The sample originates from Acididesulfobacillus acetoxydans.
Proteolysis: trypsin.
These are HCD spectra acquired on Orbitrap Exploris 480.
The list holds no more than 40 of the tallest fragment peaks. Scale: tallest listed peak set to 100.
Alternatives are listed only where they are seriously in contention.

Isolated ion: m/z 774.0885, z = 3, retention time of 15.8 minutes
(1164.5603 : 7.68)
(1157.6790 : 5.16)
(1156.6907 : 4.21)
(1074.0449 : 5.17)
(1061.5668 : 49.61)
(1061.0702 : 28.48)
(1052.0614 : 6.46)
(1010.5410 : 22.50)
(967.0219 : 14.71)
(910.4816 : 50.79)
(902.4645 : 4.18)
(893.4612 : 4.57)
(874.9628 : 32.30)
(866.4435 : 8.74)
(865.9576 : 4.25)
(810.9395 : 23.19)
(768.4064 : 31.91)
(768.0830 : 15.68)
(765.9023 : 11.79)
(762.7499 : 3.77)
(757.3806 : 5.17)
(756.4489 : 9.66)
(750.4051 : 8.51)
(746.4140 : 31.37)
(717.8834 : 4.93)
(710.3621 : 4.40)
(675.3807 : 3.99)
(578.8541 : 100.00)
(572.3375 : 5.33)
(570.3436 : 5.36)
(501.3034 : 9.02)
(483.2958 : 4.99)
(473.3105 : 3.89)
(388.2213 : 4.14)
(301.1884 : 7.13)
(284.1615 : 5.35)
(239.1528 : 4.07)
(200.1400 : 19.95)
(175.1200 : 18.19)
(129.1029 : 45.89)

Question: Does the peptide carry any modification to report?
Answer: No modification to report.

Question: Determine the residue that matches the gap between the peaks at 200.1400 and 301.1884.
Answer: That is a gap of 101.0484, so it matches threonine (T) (residue mass 101.0477).

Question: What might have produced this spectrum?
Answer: AKTSLAQEGYDPVYGARPLKR 99%

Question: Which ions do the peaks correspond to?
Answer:
- 175.1200: y1
- 200.1400: b2
- 284.1615: b3-NH3
- 301.1884: b3
- 388.2213: b4
- 473.3105: a5
- 483.2958: b5-H2O
- 501.3034: b5
- 570.3436: y10-NH3++
- 572.3375: b6
- 578.8541: y10++
- 746.4140: y13++
- 750.4051: y20+++
- 768.0830: precursor-H2O+++
- 768.4064: precursor-NH3+++
- 810.9395: y14++
- 865.9576: y15-H2O++
- 866.4435: y15-NH3++
- 874.9628: y15++
- 910.4816: y16++
- 967.0219: y17++
- 1010.5410: y18++
- 1052.0614: y19-H2O++
- 1061.0702: y19++
- 1061.5668: y19++ M+1
- 1156.6907: y10
- 1164.5603: b11